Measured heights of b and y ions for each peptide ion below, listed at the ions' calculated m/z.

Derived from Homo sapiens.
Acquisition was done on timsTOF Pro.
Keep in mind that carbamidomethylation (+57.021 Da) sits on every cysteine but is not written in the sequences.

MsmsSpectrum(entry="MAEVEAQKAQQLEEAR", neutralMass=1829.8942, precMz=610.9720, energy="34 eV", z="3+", peaks=[(203.085,56.3,"b2"),(246.156,44.9,"y2"),(332.127,78.5,"b3"),(375.199,35.4,"y3"),(504.241,46.2,"y4"),(560.238,31.0,"b5"),(617.325,61.4,"y5"),(636.339,79.1,"y11(2+)"),(664.337,24.0,"b12(2+)"),(700.860,35.4,"y12(2+)"),(745.384,51.9,"y6"),(814.916,35.4,"y14(2+)"),(850.434,48.1,"y15(2+)"),(873.442,66.5,"y7"),(944.480,100.0,"y8"),(1072.575,34.2,"y9"),(1200.633,14.6,"y10"),(1271.670,36.1,"y11")])

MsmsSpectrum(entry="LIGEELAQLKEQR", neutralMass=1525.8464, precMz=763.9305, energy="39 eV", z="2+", peaks=[(284.197,84.3,"b3"),(303.178,100.0,"y2"),(413.239,43.8,"b4"),(542.282,55.4,"b5"),(560.315,49.6,"y4"),(655.366,56.2,"b6"),(673.399,46.3,"y5"),(726.403,57.9,"b7"),(801.458,46.3,"y6"),(854.462,64.5,"b8"),(872.495,48.8,"y7"),(985.579,26.4,"y8"),(1114.621,17.4,"y9"),(1243.664,28.1,"y10")])

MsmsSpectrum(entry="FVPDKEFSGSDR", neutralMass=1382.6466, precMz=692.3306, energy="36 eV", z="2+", peaks=[(247.144,75.2,"b2"),(377.178,89.4,"y3"),(434.199,46.9,"y4"),(521.231,92.0,"y5"),(668.300,78.8,"y6"),(797.342,52.2,"y7"),(1040.464,63.7,"y9"),(1137.517,100.0,"y10")])

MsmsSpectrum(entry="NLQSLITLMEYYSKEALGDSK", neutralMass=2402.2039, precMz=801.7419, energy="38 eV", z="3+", peaks=[(228.134,47.5,"b2"),(356.193,63.9,"b3"),(406.193,61.5,"y4"),(556.309,28.7,"b5"),(590.314,29.5,"y6"),(630.809,58.2,"y11(2+)"),(719.357,57.4,"y7"),(817.393,35.2,"y14(2+)"),(847.452,52.4,"y8"),(867.916,100.0,"y15(2+)"),(924.458,54.9,"y16(2+)"),(934.484,51.6,"y9"),(1024.516,64.7,"y18(2+)"),(1088.546,58.2,"y19(2+)"),(1097.547,65.6,"y10"),(1520.694,45.9,"y13")])

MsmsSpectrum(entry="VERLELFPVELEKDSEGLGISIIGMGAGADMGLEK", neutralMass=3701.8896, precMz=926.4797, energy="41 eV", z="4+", peaks=[(446.261,72.1,"y4"),(568.757,70.1,"y12(2+)"),(577.301,55.9,"y5"),(606.835,100.0,"b10(2+)"),(625.299,46.1,"y13(2+)"),(627.346,65.6,"b5"),(692.328,53.9,"y6"),(727.898,50.0,"b12(2+)"),(740.430,44.8,"b6"),(763.365,53.9,"y7"),(791.946,57.1,"b13(2+)"),(820.387,87.0,"y8"),(887.499,52.6,"b7"),(891.424,36.4,"y9"),(948.445,96.1,"y10"),(986.007,64.3,"b17(2+)"),(1042.549,75.3,"b18(2+)"),(1071.060,67.5,"b19(2+)"),(1079.486,44.8,"y11"),(1083.620,27.9,"b9"),(1136.507,31.8,"y12"),(1171.118,70.8,"b21(2+)"),(1212.662,20.1,"b10"),(1227.660,41.6,"b22(2+)"),(1249.592,12.3,"y13"),(1312.713,39.0,"b24(2+)"),(1454.789,23.4,"b12")])

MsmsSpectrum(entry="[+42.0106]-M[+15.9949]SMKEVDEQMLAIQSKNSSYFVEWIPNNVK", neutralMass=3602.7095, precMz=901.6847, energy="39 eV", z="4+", peaks=[(360.224,70.8,"y3"),(474.267,9.2,"y4"),(571.320,100.0,"y5"),(684.404,45.0,"y6"),(870.483,64.2,"y7"),(999.526,63.3,"y8"),(1020.513,72.5,"y17(2+)"),(1098.503,67.5,"b19(2+)"),(1180.034,67.5,"b20(2+)"),(1367.624,93.3,"b23(2+)")])

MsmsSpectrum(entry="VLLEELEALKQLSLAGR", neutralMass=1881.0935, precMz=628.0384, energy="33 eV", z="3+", peaks=[(503.294,57.8,"y5"),(584.329,46.2,"b5"),(593.351,23.1,"y11(2+)"),(616.378,79.2,"y6"),(649.893,67.6,"y12(2+)"),(697.413,33.5,"b6"),(714.414,70.5,"y13(2+)"),(744.436,38.7,"y7"),(778.936,74.0,"y14(2+)"),(835.478,100.0,"y15(2+)"),(872.531,25.4,"y8"),(892.020,42.8,"y16(2+)"),(1056.652,37.6,"y10")])

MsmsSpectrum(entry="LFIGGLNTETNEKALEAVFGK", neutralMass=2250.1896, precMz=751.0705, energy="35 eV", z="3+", peaks=[(261.158,17.8,"y5(2+)"),(261.160,30.0,"b2"),(351.203,24.1,"y3"),(374.244,15.3,"b3"),(431.265,14.6,"b4"),(450.271,15.6,"y4"),(488.287,11.9,"b5"),(521.308,29.7,"y5"),(601.371,10.6,"b6"),(650.351,20.0,"y6"),(653.854,14.0,"y12(2+)"),(715.414,12.2,"b7"),(744.888,11.7,"b14(2+)"),(763.435,9.4,"y7"),(768.899,24.3,"y14(2+)"),(825.920,39.0,"y15(2+)"),(834.472,15.3,"y8"),(865.952,11.2,"b16(2+)"),(882.462,17.1,"y16(2+)"),(910.973,16.0,"y17(2+)"),(939.484,100.0,"y18(2+)"),(962.567,7.2,"y9"),(996.026,42.3,"y19(2+)"),(1069.560,14.9,"y20(2+)"),(1091.609,7.0,"y10"),(1205.652,4.9,"y11"),(1289.637,16.9,"b12"),(1306.700,5.4,"y12"),(1601.853,1.6,"b15")])